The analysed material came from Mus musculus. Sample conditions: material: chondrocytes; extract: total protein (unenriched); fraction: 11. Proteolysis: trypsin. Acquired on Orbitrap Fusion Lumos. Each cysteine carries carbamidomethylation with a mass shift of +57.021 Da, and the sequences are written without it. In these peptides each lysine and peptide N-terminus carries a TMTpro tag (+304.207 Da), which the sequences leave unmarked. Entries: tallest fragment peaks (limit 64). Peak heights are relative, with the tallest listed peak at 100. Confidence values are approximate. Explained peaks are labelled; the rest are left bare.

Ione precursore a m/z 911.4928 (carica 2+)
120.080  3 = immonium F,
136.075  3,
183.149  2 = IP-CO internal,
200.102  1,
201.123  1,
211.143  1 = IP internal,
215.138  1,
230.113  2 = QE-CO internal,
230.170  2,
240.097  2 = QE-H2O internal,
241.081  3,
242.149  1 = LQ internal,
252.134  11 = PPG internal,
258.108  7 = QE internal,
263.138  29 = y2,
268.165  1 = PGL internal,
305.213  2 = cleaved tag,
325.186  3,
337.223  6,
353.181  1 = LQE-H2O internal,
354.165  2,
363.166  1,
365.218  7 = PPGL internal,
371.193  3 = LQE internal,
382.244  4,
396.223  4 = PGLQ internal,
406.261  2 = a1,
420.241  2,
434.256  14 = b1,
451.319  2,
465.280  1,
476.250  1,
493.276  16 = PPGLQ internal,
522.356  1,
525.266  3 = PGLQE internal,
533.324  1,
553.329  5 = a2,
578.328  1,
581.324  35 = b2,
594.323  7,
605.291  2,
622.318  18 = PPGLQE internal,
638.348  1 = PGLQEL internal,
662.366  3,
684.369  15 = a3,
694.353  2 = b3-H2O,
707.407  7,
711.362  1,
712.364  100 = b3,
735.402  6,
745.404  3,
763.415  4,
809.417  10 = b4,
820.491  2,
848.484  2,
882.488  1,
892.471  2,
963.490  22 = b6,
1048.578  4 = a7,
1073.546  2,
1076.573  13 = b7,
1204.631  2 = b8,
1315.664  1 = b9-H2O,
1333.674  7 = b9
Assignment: EFMPPGLQELIPF
Confidence in the match: 0.99
Calculated monoisotopic mass: 1820.9707 Da | Explained intensity: 81% | Source protein: Serine--tRNA ligase, cytoplasmic (Sars1, P26638) | Precursor neutral mass: 1820.971 Da | Peptide ends: one end was not made by the enzyme | Residues the ladder does not order: P5-G6, P12-F13